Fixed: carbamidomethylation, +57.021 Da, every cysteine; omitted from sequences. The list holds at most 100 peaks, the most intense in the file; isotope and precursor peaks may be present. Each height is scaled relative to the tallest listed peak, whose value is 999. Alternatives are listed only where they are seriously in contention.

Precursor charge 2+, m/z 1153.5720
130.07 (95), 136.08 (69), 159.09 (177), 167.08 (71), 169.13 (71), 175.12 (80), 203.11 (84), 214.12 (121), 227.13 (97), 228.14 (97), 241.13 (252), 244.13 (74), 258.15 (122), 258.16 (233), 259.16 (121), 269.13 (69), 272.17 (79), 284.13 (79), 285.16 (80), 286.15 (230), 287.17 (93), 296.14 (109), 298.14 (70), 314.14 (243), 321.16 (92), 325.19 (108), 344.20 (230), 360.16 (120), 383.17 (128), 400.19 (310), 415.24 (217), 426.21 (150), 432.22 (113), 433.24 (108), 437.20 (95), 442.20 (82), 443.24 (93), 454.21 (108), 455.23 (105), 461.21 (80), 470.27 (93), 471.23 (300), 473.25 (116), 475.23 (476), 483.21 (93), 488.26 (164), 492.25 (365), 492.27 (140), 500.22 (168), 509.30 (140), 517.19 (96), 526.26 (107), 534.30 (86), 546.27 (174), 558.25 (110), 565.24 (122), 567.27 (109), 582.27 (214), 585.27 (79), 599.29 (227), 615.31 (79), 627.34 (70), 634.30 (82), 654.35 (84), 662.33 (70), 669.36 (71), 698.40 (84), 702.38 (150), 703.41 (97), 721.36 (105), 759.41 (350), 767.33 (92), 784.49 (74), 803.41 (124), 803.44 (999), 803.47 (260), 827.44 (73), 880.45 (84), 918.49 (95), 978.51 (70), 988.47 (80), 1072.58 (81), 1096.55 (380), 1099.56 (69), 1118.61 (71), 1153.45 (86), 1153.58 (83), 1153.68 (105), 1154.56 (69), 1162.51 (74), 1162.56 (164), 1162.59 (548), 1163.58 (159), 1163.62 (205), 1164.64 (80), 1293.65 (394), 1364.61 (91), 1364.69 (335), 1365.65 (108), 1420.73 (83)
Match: WVNAQPVFAMPFDTPIPGYR, probability 99%
Theoretical neutral mass: 2305.1354 Da; Matched intensity: 42%; Cleavages seen: 10 of 19; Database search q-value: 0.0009; Measured neutral mass: 2305.129 Da; Order not shown by the fragments: W1-V2, P6-F8, P11-D13, P15-I16, P17-R20
Peak assignments: 136.08: Y immonium, 159.09: W immonium, 258.16: a2, 285.16: internal VNA, 286.15: b2, 314.14: internal NAQ, 321.16: y2-NH3, 325.19: internal QPV, 383.17: b3-NH3, 400.19: b3, 443.24: a4, 454.21: b4-NH3, 471.23: b4, 475.23: y4-NH3, 492.25: y4, 546.27: internal PVFAM, 558.25: internal PFDTP, 582.27: b5-NH3, 599.29: b5, 702.38: y6, 803.44: y7, 1162.59: y10, 1293.65: y11, 1364.69: y12

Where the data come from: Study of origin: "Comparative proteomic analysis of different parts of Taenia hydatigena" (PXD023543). Derived from Taenia hydatigena. Digestion enzyme: trypsin. The measurements were made on TripleTOF 5600.